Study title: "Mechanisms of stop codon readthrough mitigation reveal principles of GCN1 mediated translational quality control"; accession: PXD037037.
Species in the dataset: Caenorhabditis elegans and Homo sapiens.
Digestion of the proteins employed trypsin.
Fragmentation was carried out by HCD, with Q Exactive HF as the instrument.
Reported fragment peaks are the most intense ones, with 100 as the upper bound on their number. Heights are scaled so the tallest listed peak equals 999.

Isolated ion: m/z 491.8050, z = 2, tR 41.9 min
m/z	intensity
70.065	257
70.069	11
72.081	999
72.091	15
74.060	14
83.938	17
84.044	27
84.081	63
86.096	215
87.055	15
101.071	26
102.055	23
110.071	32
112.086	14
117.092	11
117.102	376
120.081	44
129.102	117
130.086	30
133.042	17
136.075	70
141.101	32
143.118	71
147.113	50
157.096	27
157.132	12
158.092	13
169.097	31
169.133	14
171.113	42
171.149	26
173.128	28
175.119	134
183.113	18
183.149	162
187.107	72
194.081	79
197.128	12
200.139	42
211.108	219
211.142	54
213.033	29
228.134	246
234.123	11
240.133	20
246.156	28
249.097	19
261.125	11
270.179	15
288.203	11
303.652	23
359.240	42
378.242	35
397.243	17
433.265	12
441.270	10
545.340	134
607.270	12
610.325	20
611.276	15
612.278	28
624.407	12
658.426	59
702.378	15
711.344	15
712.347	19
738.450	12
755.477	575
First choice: VQPIK[+58.0055]LAR (moderate)
What each peak is: [(70.065, "imm. P"), (72.081, "imm. V"), (84.044, "imm. Q-NH3"), (86.096, "imm. L/I"), (101.071, "imm. Q"), (112.086, "imm. R-NH3"), (158.092, "y1-NH3"), (175.119, "y1"), (183.149, "internal-PI-CO"), (200.139, "a2"), (211.108, "b2-NH3"), (211.142, "internal-PI"), (228.134, "b2"), (246.156, "y2"), (359.240, "y3"), (378.242, "y6(2+)"), (397.243, "internal-PIK[+58.0055]"), (545.340, "y4"), (658.426, "y5"), (738.450, "y6-NH3"), (755.477, "y6")]